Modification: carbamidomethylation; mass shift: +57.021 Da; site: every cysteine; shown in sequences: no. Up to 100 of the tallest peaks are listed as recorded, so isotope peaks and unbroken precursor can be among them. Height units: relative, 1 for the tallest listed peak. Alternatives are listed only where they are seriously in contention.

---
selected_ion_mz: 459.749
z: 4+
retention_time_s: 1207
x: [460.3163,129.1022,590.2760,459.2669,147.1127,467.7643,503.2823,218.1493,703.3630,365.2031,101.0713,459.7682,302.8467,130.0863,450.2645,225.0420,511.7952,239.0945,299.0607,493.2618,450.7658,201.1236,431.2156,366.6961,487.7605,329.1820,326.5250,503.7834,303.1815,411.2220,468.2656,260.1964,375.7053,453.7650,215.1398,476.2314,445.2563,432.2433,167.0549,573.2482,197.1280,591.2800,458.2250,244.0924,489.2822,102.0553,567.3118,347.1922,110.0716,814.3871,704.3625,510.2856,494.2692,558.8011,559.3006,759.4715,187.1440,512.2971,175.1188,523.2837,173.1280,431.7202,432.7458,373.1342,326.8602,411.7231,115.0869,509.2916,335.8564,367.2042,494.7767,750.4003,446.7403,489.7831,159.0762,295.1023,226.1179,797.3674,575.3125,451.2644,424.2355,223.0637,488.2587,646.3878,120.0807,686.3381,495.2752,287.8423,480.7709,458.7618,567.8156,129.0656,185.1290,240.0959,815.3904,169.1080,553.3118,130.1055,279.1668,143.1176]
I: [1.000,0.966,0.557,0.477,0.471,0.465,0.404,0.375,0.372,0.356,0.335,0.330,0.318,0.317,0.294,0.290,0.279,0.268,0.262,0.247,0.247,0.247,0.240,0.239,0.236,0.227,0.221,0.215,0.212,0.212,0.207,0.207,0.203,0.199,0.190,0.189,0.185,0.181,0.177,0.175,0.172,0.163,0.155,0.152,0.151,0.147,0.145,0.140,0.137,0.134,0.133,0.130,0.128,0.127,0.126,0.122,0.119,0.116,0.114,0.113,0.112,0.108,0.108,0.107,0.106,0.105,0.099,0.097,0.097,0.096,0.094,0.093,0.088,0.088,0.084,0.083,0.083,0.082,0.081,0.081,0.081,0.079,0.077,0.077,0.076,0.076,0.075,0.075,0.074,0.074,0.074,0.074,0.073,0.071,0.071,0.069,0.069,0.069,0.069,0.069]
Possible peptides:
- RAHQKELAAQLNEEAK: high, 99%
Molecular formula: C77H130N26O26; Calculated monoisotopic mass: 1834.9650 Da; Explained intensity: 48%; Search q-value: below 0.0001; From protein: FACT complex subunit SPT16 (SUPT16H, Q9Y5B9); Protein's organism: Homo sapiens; Measured neutral mass: 1834.967 Da; Order not fixed by the main ion series: R1-H3, K5-E6
Identified fragments: imm. Q at 101.0713, imm. E at 102.0553, imm. H at 110.0716, y1-H2O+ at 129.1022, y1-NH3+ at 130.0863, y1-H2O+ isotope at 130.1055, y1+ at 147.1127, y2-NH3+ at 201.1236, y2+ at 218.1493, y3-H2O+ at 329.1820, b9+++ at 335.8564, y3+ at 347.1922, b3+ at 365.2031, b6-H2O++ at 366.6961, NEE internal at 373.1342, b6++ at 375.7053, b7++ at 432.2433, b7++ isotope at 432.7458, y4-H2O+ at 458.2250, b8++ at 467.7643, b8++ isotope at 468.2656, y4+ at 476.2314, b4+ at 493.2618, b4+ isotope at 494.2692, b4+ 2nd isotope at 495.2752, b9++ at 503.2823, b9++ isotope at 503.7834, b10-NH3++ at 558.8011, b10-NH3++ isotope at 559.3006, b10++ at 567.3118, b10++ isotope at 567.8156, y5-NH3+ at 573.2482, y5+ at 590.2760, y5+ isotope at 591.2800, y6-NH3+ at 686.3381, y6+ at 703.3630, y6+ isotope at 704.3625, b6+ at 750.4003, y7-NH3+ at 814.3871, y7-NH3+ isotope at 815.3904

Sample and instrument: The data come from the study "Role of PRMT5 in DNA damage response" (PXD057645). Sample from Homo sapiens. The study examines PRMT5, a symmetric arginine dimethyltransferase, and its interacting nuclear and mitochondrial proteins in human cells, and evaluates arginine methylation of these partners. Recorded for this sample: treatment: untreated. The peptides come from proteins digested with trypsin. For these measurements the instrument was Orbitrap Exploris 240 and fragmentation was done by HCD.